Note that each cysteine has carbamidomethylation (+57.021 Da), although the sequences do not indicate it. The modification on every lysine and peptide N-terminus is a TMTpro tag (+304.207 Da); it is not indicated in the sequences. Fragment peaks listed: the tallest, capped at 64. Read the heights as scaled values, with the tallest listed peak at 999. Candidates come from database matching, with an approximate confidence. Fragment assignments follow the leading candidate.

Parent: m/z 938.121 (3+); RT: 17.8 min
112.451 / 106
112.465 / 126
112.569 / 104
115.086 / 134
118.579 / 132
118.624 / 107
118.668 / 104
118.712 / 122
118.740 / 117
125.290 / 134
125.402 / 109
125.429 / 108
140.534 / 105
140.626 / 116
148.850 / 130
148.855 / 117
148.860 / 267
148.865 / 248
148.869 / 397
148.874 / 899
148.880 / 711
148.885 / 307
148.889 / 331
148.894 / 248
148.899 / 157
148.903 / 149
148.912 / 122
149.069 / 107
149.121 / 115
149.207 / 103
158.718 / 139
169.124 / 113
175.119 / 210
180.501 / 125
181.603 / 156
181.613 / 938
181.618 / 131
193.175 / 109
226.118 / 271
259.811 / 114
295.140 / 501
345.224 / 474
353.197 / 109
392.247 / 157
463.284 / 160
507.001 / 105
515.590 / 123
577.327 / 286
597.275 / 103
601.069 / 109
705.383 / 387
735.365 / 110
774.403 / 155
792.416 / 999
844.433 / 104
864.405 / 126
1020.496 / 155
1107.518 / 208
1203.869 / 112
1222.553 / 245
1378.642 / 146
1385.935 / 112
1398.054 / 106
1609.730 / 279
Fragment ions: 175.12: y1 +R; 345.22: y3 +GL; 735.37: y7; 864.41: y8 +E; 1020.50: y10 +GV; 1107.52: y11 +S; 1222.55: y12 +D; 1378.64: y14 +GV; 1609.73: y17 +GSS; 392.25: b1 +S; 463.28: b2 +A; 577.33: b3 +N; 705.38: b4 +Q; 792.42: b5 +S; 774.40: b5-H2O
Putative peptide: SANQSPQSVGSSGVDSGVESTSDGLR
Probability: 0.99
Mods: only the fixed ones; Share of listed intensity explained: 30%; Bond coverage: 14 of 25; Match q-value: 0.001; Protein's organism: Homo sapiens; Residues the ladder does not order: P6-V9, G10-S12, G13-V14, G17-V18, S20-D23, G24-L25

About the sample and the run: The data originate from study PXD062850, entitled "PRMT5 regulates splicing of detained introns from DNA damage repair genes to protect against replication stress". The sample was taken from Homo sapiens. The digest was prepared with trypsin. Instrument = Orbitrap Eclipse; fragmentation = HCD.